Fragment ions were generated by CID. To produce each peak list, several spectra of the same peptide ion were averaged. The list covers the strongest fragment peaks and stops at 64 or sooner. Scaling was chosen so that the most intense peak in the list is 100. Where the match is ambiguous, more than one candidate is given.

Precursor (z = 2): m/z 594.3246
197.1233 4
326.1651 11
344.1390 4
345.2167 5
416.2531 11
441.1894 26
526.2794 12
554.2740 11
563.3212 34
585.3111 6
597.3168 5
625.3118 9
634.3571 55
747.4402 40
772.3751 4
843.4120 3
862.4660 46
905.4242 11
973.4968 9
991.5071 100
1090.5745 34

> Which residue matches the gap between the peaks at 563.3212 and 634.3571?
The step is 71.0359; alanine (A) has residue mass 71.0371 and matches it.

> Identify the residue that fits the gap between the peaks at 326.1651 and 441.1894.
That is a gap of 115.0243, so it matches aspartate (D) (residue mass 115.0269).

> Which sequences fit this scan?
PVEDLAFAVAR (99%)

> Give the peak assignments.
991.5071 y9+ | 634.3571 y6+ | 862.4660 y8+ | 747.4402 y7+ | 563.3212 y5+ | 1090.5745 y10+ | 441.1894 b4+ | 526.2794 a5+ | 554.2740 b5+ | 326.1651 b3+ | 416.2531 y4+ | 625.3118 b6+ | 973.4968 y9-H2O+ | 585.3111 p-H2O++ | 345.2167 y3+ | 597.3168 a6+ | 197.1233 b2+ | 344.1390 int(VED) | 772.3751 b7+ | 843.4120 b8+

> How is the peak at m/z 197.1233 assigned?
That's b2+ at m/z 197.1233, in other words the first 2 residues (PV), charge 1+.

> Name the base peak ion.
mz=991.5071; ion=y9+; description=the last 9 residues (EDLAFAVAR), charge 1+

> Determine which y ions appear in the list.
y3, y4, y5, y6, y7, y8, y9 and y10.

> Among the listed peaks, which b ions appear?
b2, b3, b4, b5, b6, b7 and b8.